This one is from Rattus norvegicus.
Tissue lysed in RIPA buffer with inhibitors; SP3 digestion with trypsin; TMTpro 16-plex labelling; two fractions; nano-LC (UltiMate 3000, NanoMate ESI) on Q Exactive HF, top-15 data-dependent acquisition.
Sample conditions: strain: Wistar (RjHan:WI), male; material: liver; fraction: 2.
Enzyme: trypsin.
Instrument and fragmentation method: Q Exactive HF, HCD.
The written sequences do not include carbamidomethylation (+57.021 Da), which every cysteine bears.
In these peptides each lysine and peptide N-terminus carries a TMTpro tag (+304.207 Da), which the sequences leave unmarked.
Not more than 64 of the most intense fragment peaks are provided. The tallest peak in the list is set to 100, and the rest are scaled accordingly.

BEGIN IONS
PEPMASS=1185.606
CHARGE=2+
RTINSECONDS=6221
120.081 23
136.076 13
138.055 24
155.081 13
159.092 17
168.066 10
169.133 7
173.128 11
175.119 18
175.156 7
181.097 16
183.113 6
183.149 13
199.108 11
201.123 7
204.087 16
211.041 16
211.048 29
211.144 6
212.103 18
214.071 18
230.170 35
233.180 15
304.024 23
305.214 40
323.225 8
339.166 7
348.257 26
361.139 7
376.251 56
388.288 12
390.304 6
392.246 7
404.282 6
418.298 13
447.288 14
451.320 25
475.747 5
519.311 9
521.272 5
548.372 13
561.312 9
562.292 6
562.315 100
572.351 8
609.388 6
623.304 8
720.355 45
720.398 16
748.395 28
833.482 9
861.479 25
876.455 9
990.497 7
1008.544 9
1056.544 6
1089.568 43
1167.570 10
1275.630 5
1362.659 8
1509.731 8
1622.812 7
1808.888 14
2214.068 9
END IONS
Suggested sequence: AADWLFSADVNRPPGSTVY
Reliability: firm
Chemical formula: C102[13C]7H161N25[15N]2O32; Calculated mass: 2369.1977 Da; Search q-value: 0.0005; Source protein: Sarcosine dehydrogenase, mitochondrial (Sardh, F1LRY5); Residues: 590-608; Taxon: Rattus norvegicus; Peptide ends: one end was not made by the enzyme
What each peak is: 623.30 [y_6], 720.36 [y_7], 876.46 [y_8], 990.50 [y_9], 1089.57 [y_10], 1275.63 [y_12], 1362.66 [y_13], 1509.73 [y_14], 1622.81 [y_15], 1808.89 [y_16], 376.25 [b_1], 447.29 [b_2], 562.32 [b_3], 748.40 [b_4], 861.48 [b_5], 1008.54 [b_6], 348.26 [a_1], 720.40 [a_4], 833.48 [a_5], 155.08 [int PG], 173.13 [int TV-28], 183.11 [int TV-18], 201.12 [int TV], 339.17 [int PPGS], 120.08 [imm F], 136.08 [imm Y], 159.09 [imm W], 305.21 [tag ion]